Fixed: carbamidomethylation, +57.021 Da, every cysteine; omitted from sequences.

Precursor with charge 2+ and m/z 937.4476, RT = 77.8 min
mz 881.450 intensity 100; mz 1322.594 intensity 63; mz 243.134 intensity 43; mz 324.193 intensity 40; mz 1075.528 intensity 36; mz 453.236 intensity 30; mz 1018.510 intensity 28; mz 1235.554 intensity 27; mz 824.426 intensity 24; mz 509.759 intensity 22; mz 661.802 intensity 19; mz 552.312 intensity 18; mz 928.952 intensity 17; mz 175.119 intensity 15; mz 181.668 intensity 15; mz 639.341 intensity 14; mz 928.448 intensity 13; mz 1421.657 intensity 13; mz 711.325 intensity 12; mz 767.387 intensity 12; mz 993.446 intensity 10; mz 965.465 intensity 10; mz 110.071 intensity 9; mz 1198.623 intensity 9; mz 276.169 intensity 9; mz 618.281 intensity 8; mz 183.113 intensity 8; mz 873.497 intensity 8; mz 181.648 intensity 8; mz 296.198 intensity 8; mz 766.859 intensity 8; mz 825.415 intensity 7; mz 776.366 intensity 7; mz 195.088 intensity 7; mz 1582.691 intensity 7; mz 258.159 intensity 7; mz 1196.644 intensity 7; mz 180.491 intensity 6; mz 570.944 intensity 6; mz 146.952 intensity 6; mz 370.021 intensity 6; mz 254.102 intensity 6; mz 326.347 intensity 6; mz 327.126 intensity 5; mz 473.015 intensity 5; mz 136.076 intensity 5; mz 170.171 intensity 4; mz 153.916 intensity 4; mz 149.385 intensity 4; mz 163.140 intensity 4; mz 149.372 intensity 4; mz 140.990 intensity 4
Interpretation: [Gln->pyro-Glu]-QVLEVSCGHGGGASYLTR (prob. 0.99)
Modified residues: cyclisation to pyroglutamate on the N-terminus
Formula: C79H124N24O27S
Calculated mass: 1872.8788 Da
Precursor error: +1.0 ppm
From protein: Phthiotriol/phenolphthiotriol dimycocerosates methyltransferase (Rv2952, P9WIN3)
Organism: Mycobacterium tuberculosis
Precursor neutral mass: 1872.881 Da
Residues the ladder does not order: Q1-L3, G11-A13, Y15-L16
Ion assignments:
mz 881.450 intensity 100 y9; mz 1322.594 intensity 63 b14; mz 243.134 intensity 43 internal LE; mz 324.193 intensity 40 b3; mz 1075.528 intensity 36 y11; mz 453.236 intensity 30 b4; mz 1018.510 intensity 28 y10; mz 1235.554 intensity 27 b13; mz 824.426 intensity 24 y8; mz 509.759 intensity 22 y10++; mz 661.802 intensity 19 b14++; mz 552.312 intensity 18 b5; mz 928.952 intensity 17 precursor-NH3++; mz 175.119 intensity 15 y1; mz 181.668 intensity 15 ?; mz 639.341 intensity 14 b6; mz 928.448 intensity 13 precursor-H2O++; mz 1421.657 intensity 13 y14; mz 711.325 intensity 12 y14++; mz 767.387 intensity 12 ?; mz 993.446 intensity 10 b9; mz 965.465 intensity 10 ?; mz 110.071 intensity 9 Imm-H; mz 1198.623 intensity 9 ?; mz 276.169 intensity 9 y2; mz 618.281 intensity 8 b13++; mz 183.113 intensity 8 a2; mz 873.497 intensity 8 ?; mz 181.648 intensity 8 ?; mz 296.198 intensity 8 a3; mz 766.859 intensity 8 y15-H2O++; mz 825.415 intensity 7 ?; mz 776.366 intensity 7 ?; mz 195.088 intensity 7 internal GH; mz 1582.691 intensity 7 ?; mz 258.159 intensity 7 y2-H2O; mz 1196.644 intensity 7 ?; mz 180.491 intensity 6 ?; mz 570.944 intensity 6 ?; mz 146.952 intensity 6 ?; mz 370.021 intensity 6 ?; mz 254.102 intensity 6 ?; mz 326.347 intensity 6 ?; mz 327.126 intensity 5 ?; mz 473.015 intensity 5 ?; mz 136.076 intensity 5 Imm-Y; mz 170.171 intensity 4 ?; mz 153.916 intensity 4 ?; mz 149.385 intensity 4 ?; mz 163.140 intensity 4 ?; mz 149.372 intensity 4 ?; mz 140.990 intensity 4 ?

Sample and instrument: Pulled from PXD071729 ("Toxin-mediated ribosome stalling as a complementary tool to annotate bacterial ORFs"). Material from Mycobacterium tuberculosis H37Rv was analysed. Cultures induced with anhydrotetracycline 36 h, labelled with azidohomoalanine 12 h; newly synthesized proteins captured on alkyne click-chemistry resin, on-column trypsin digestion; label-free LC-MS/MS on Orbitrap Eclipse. Protease for the digest: trypsin. Acquisition instrument: Orbitrap Eclipse.